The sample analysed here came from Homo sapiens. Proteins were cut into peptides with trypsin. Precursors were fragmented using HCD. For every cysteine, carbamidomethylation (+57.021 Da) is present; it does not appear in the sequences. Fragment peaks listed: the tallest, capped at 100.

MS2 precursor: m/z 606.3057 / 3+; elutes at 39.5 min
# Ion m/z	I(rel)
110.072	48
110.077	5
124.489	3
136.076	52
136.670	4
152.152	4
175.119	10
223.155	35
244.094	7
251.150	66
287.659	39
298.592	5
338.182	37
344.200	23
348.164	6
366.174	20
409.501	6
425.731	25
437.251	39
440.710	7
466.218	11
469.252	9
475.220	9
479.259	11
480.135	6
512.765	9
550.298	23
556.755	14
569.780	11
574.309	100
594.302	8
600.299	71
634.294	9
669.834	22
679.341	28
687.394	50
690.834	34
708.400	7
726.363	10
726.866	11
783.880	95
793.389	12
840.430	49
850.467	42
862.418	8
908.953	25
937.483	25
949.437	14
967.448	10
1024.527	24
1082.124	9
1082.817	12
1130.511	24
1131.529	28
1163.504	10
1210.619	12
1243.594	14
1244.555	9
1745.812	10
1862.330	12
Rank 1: HLN[Deamidated]LAENSSYIHVYR, 0.99
Modifications: deamidation on N3; Precursor error: +2.7 ppm; Intensity explained: 87%; Backbone bonds with an ion: 14 of 14; Source protein: Protein kinase C and casein kinase substrate in neurons protein 1 (PACSIN1, Q9BY11); Location: 255-269; Species: Homo sapiens; Measured neutral mass: 1815.895 Da; Order not fixed by the main ion series: none
Explained peaks: 175.119: y1, 338.182: y2, 437.251: y3, 574.309: y4, 287.659: y4(2+), 687.394: y5, 344.200: y5(2+), 850.467: y6, 425.731: y6(2+), 937.483: y7, 469.252: y7(2+), 1024.527: y8, 512.765: y8(2+), 569.780: y9(2+), 669.834: y11(2+), 726.363: y12(2+), 783.880: y13(2+), 840.430: y14(2+), 251.150: b2, 366.174: b3, 479.259: b4, 550.298: b5, 679.341: b6, 793.389: b7, 440.710: b8(2+), 967.448: b9, 1130.511: b10, 1243.594: b11, 690.834: b12(2+), 348.164: b3-18, 949.437: b9-18, 475.220: b9-18(2+), 556.755: b10-18(2+), 223.155: a2, 600.299: p-18(3+), 908.953: p(2+), 244.094: int(EN), 110.072: H immonium, 136.076: Y immonium, 726.866: y12(2+) M+1